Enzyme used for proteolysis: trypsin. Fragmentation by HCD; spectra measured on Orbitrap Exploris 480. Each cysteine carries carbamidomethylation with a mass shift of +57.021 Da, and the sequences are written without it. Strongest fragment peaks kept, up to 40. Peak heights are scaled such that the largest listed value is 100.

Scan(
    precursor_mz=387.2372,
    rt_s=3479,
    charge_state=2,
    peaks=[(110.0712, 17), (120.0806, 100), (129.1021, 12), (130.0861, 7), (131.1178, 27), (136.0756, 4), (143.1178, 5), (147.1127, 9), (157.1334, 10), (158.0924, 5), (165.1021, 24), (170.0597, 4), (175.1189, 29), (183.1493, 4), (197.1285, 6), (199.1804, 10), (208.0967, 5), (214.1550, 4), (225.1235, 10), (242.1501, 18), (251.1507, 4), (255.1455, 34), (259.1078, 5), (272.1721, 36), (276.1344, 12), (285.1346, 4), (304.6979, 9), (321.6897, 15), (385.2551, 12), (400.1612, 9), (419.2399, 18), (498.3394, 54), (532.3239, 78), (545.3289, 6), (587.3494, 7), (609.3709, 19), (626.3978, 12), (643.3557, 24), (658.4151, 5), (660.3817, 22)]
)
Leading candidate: AGLFRPI
Probability correct: 0.75
Alternatives: something unlisted (0.25)
Measured neutral mass: 772.460 Da
Ions assigned:
120.08	immonium F
214.16	a3
242.15	b3
321.69	b6^2
385.26	y3
532.32	y4